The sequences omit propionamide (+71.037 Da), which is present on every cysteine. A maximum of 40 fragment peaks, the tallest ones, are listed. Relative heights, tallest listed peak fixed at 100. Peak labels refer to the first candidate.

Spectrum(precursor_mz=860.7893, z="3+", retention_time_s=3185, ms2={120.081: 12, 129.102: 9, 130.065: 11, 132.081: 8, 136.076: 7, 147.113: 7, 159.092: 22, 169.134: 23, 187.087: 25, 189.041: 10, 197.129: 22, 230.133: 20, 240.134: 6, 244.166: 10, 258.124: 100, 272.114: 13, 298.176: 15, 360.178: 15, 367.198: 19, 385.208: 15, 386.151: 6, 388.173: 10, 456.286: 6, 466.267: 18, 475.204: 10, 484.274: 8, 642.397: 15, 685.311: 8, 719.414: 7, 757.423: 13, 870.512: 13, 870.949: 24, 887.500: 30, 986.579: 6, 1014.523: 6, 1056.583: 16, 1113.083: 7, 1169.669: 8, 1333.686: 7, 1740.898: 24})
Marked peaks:
147.113 y1
244.166 y2
642.397 y6
757.423 y7
870.512 y8
1056.583 y9
1169.669 y10
1740.898 y14
870.949 y14²⁺
1014.523 y17²⁺
258.124 b2
129.102 y1-H2O
169.134 int(VP-CO)
197.129 int(VP)
298.176 int(PVT)
385.208 int(PVTS)
386.151 int(PNC)
484.274 int(PVTSV)
685.311 int(PNCWL)
159.092 imm(W)
Likeliest peptide: AWVPVTSVPNCWLWIDGVNKPK (probable, 90%)
Elemental formula: C122H182N30O30S; Monoisotopic mass: 2579.3359 Da; Share of listed intensity explained: 60%; Precursor neutral mass: 2579.346 Da

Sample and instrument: Proteolytic enzyme: trypsin. Instrument = Q Exactive.